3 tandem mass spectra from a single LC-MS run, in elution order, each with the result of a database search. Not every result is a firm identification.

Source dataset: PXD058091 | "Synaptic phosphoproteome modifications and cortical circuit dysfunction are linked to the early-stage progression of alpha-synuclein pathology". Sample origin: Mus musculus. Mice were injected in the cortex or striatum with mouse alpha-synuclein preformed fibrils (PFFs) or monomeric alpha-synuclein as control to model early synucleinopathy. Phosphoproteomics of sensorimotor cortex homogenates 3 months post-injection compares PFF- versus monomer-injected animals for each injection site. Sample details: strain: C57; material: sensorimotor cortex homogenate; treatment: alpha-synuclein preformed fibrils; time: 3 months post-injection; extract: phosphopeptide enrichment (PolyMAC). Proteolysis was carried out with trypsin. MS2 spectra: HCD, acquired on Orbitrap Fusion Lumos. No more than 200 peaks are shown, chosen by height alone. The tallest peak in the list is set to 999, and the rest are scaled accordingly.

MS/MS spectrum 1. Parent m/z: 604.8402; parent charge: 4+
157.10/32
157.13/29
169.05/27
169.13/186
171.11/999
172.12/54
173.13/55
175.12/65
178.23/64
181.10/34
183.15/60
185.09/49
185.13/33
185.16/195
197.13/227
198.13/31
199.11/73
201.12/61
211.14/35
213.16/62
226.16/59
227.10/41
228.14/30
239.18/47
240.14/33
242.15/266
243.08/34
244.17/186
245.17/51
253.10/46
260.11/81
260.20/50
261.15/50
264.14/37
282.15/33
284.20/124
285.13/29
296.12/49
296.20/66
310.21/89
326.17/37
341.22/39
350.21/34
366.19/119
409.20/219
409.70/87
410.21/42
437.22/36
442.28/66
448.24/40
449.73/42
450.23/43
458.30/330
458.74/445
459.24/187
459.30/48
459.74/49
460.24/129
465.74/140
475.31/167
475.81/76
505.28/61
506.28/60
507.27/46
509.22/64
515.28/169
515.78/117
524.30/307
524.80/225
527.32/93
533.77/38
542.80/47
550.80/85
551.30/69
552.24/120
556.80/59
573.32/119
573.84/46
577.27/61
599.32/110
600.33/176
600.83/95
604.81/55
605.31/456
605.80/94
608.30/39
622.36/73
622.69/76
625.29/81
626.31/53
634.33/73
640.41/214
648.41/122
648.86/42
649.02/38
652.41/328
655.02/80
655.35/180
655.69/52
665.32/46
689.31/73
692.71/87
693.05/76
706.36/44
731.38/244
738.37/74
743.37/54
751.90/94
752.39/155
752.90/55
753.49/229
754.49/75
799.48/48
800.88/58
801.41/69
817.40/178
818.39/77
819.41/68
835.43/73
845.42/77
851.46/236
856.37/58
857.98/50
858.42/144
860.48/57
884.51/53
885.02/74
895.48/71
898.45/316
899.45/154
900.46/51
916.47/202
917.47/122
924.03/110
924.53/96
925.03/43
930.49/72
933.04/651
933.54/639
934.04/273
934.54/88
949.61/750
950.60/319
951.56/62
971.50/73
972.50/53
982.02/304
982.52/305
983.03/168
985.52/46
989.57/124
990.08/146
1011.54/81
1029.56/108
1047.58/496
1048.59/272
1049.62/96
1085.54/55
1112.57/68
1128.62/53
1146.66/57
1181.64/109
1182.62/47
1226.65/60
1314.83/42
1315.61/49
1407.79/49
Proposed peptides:
1) AVAVLPTTHN(deam)HKVPVLIS(ph)PTLK 90%
Calculated monoisotopic mass: 2415.3291 Da
Source protein: Tyrosine-protein kinase ABL2 (Abl2, Q4JIM5)
Location: 919-940
Order taken from the database: A1-V2, P6-K12, P14-V15, P19-T20, L21-K22
Peak assignments: 171.11 b2, 949.61 y9-H3PO4, 933.04 y17-H3PO4 2+, 933.54 y17-H3PO4 2+ 13C, 1047.58 y9, 458.30 y4, 524.30 y9 2+, 982.52 y17 2+ 13C, 982.02 y17 2+, 934.04 y17-H3PO4 2+ 13C2, 1048.59 y9 13C, 242.15 b3, 851.46 y7, 753.49 y7-H3PO4, 197.13 int. VP, 524.80 y9 2+ 13C, 640.41 y6-H3PO4, 185.16 int. VL-CO, 169.13 int. VP-CO, 600.33 precursor-H2O 4+, 475.31 y9-H3PO4 2+, 990.08 y18-H3PO4 2+ 13C, 989.57 y18-H3PO4 2+, 284.20 int. AVL, 552.24 int. PTTHN(deam), 1029.56 y9-H2O, 527.32 y5-H3PO4, 310.21 int. VLP, 934.54 y17-H3PO4 2+ 13C3, 692.71 y18 3+, 625.29 y5, 655.02 y17 3+, 475.81 y9-H3PO4 2+ 13C, 754.49 y7-H3PO4 13C, 738.37 y6, 971.50 b18-NH3 2+, 199.11 int. PT, 296.20 int. VPV, 213.16 int. VL, 183.15 int. LP-CO, 1146.66 y10, 172.12 b2 13C, 1128.62 y10-H2O, 884.51 y16-H3PO4 2+, 260.20 y2, 459.30 y4 13C, 573.84 y10 2+, 341.22 b4, 211.14 int. LP, 181.10 int. PT-H2O

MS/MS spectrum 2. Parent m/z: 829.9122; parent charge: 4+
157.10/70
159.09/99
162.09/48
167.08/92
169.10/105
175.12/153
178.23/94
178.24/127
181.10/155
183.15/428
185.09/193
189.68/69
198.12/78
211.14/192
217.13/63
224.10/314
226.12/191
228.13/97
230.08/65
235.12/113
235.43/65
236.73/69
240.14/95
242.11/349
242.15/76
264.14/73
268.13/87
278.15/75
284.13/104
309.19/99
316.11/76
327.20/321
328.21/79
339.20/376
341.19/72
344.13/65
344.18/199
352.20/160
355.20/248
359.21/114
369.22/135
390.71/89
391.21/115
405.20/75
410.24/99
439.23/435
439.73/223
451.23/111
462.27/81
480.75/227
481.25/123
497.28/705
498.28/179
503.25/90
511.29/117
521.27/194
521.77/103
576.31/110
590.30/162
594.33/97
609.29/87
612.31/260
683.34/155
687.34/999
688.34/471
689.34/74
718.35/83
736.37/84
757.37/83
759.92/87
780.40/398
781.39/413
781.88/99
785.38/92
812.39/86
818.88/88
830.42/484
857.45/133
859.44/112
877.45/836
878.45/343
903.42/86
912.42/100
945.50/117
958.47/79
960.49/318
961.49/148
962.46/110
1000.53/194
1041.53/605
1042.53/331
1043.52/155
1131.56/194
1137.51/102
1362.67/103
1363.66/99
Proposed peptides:
1) LNN(deam)LS(ph)PASHLASSSPPPGLPSGLPSGLPSGSPSR 60%
2) LN(deam)NLS(ph)PASHLASSSPPPGLPSGLPSGLPSGSPSR 15%
3) LNNLS(ph)PASHLASSSPPPGLPSGLPSGLPSGSPSR at M+1 10%
Source protein: SRC kinase signaling inhibitor 1 (Srcin1, Q9QWI6)
Location: 362-395
Peak assignments (first sequence): 687.34 y7, 1041.53 y11, 688.34 y7 13C, 780.40 b8-H3PO4, 242.11 int. PSG, 1042.53 y11 13C, 224.10 int. PSG-H2O, 355.20 int. GLPS, 344.18 y7 2+, 521.27 y11 2+, 590.30 y6, 175.12 y1, 857.45 y9, 359.21 y3, 1362.67 b14-H3PO4, 521.77 y11 2+ 13C, 228.13 b2, 503.25 y5, 818.88 b16-H2O 2+, 462.27 int. PPPGL, 689.34 y7 13C2, 341.19 y3-H2O

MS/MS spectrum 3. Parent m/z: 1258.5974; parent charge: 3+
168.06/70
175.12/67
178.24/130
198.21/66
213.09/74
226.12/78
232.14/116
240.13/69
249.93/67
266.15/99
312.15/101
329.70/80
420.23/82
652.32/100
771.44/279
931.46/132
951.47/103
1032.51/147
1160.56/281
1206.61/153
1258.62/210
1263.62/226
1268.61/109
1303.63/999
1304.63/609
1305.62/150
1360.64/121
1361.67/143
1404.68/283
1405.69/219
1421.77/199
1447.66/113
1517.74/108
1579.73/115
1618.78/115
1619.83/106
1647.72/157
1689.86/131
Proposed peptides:
1) LSEMSVTLMRDPSMS(ph)PLGAATLTPSSTC(cam)PSLIEGR at M+1 65%
2) LSEMSVTLMRDPS(ph)MSPLGAATLTPSSTC(cam)PSLIEGR at M+1 15%
Peak assignments (first sequence): 1303.63 y12, 1304.63 y12 13C, 1404.68 y13, 771.44 y7, 1263.62 b11, 1405.69 y13 13C, 1206.61 y24-H3PO4 2+, 1032.51 y9, 931.46 y8, 1689.86 y16, 1360.64 b12, 232.14 y2, 1618.78 y15, 1447.66 y27-H2O 2+, 1517.74 y14, 312.15 b3-H2O, 652.32 y12 2+, 213.09 int. DP, 175.12 y1